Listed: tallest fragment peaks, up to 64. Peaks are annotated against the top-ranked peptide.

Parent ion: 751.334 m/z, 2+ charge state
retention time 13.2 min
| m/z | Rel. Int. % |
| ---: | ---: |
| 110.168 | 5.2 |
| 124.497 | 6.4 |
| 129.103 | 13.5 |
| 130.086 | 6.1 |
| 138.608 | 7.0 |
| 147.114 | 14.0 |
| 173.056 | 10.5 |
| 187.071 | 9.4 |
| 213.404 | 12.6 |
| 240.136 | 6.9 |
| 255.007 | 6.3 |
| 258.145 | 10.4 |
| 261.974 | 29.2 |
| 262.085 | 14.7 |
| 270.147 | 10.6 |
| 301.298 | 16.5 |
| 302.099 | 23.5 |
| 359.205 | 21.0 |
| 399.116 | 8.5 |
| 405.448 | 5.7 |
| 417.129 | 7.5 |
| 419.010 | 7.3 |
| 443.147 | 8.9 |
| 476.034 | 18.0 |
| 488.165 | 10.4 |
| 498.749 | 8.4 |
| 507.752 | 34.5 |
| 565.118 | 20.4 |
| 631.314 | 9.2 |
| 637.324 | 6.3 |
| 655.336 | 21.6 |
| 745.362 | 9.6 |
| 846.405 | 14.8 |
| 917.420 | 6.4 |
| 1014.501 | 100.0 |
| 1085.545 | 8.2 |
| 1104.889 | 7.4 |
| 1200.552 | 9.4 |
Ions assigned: 359.205 y3 +PSR | 631.314 y6 +SNA | 745.362 y7 +N | 846.405 y8 +T | 1014.501 y10 +PA | 507.752 y10++ | 1085.545 y11 +A | 1200.552 y12 +D | 173.056 b2 +DG | 302.099 b3 +E | 417.129 b4 +D | 488.165 b5 +A | 498.749 y10-H2O++ | 399.116 b4-H2O | 187.071 internal GE | 240.136 internal APA | 270.147 internal PAT
ID: DGEDAPATNSNAPSR (prob. 99%)
Mods: none | Formula: C58H92N20O27 | Calculated monoisotopic mass: 1500.6441 Da | Cleavages seen: 8 of 14 | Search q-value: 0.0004 | Protein: Fibronectin type III domain-containing protein 1 (FNDC1, Q4ZHG4) | Position in protein: 746-760 | Organism: Homo sapiens | Measured neutral mass: 1500.653 Da | Stretches of unproven order: D1-G2, P6-A7, S10-A12, P13-R15

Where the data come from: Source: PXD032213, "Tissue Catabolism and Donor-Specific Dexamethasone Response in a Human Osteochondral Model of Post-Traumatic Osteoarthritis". Source organism: Homo sapiens. The sample was digested using trypsin. Tandem mass spectra were obtained on Q Exactive HF-X by means of HCD fragmentation.